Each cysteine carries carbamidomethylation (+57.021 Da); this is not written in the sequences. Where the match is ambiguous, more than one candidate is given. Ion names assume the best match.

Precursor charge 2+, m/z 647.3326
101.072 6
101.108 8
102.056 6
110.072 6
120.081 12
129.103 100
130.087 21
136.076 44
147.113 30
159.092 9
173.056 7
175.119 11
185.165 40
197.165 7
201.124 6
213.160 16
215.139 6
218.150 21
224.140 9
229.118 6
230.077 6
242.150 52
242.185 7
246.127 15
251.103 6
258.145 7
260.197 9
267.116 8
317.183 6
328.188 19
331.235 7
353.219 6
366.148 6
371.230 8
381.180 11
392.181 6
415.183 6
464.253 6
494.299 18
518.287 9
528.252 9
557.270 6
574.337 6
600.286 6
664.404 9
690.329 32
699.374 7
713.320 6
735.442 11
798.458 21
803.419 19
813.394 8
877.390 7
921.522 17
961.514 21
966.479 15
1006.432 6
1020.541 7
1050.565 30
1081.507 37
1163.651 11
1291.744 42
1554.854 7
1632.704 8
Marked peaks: 147.11 is y1 +K, 260.20 is y2 +L, 518.29 is y4 +EE, 690.33 is y6 +GD, 803.42 is y7 +I, 966.48 is y8 +Y, 1081.51 is y9 +D, 213.16 is b2 +VL, 328.19 is b3 +D, 129.10 is y1-H2O, 130.09 is y1-NH3, 242.19 is y2-H2O, 371.23 is y3-H2O, 185.17 is a2, 392.18 is LDY internal, 415.18 is IGDE internal, 101.11 is immonium K, 102.06 is immonium E, 136.08 is immonium Y
Interpretation: VLDYIGDEELK
Certainty: high
Runners-up: n/a
Molecular formula: C58H92N12O21
Calculated monoisotopic mass: 1292.6500 Da
Precursor error: +0.5 ppm
Explained intensity: 46%
Bonds covered: 7 of 10
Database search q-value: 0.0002
Protein: Dipeptidyl-peptidase 8-like serine peptidase (Tb10.6k15.3800, Q38AR6)
Protein positions: 133-143
Protein's organism: Trypanosoma brucei
Observed mass: 1292.651 Da

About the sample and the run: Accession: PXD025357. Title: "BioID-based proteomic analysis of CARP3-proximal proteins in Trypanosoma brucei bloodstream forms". Material from Trypanosoma brucei was analysed. Sample details: material: cells; time: bloodstream form. Peptides were generated by digestion with trypsin. Analysis was carried out on Q Exactive. Charge deconvolution was applied to those fragments whose charge was readable.